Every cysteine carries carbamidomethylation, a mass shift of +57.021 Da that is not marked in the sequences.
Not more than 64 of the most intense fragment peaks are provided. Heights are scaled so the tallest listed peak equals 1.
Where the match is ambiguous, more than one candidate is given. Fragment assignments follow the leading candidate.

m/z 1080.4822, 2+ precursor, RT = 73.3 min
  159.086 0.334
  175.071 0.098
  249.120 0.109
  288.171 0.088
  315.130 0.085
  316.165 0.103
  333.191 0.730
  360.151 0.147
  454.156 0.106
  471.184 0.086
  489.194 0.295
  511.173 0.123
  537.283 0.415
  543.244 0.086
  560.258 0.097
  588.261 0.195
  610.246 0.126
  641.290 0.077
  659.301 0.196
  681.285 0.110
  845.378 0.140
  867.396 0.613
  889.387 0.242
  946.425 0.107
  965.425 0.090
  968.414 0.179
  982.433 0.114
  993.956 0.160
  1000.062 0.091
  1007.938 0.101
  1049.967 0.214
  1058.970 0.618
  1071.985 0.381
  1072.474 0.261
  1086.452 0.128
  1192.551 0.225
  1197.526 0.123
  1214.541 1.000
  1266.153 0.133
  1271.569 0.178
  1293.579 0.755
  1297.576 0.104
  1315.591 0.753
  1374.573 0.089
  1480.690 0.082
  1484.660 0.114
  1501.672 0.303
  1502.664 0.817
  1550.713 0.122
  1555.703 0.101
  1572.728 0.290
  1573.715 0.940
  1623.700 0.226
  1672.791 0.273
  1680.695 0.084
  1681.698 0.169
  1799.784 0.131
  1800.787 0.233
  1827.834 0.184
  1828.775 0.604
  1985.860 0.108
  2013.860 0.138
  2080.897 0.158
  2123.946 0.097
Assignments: 333.191 is y2 | 537.283 is y4 | 867.396 is y7 | 1214.541 is y10 | 1315.591 is y11 | 1501.672 is y12 | 175.071 is b2 | 360.151 is b4 | 489.194 is b5 | 588.261 is b6 | 659.301 is b7 | 845.378 is b8 | 946.425 is b9 | 1293.579 is b12 | 1623.700 is b15 | 1680.695 is b16 | 2013.860 is b18 | 316.165 is y2-17 | 1197.526 is y10-17 | 1297.576 is y11-18 | 1484.660 is y12-17 | 471.184 is b5-18 | 641.290 is b7-18 | 1985.860 is a18 | 1071.985 is parent-17(2+) | 315.130 is internal GQE | 1681.698 is b16 M+1
Proposed peptide: SSGQEVAWTPIDNSEGFWK + a sodium ion in place of a proton (+21.982 Da) (site open), probability 90%

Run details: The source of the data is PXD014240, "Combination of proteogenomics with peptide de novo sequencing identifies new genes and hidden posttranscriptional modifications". The material is from Sordaria macrospora. Recorded for this sample: strain: R19027 (wild type); genotype: wild type; genome: PRJNA391581; material: mycelium; time: 7 days; medium: BMM liquid medium; method: trypsin digestion, pH 8. Proteins were cut into peptides with trypsin.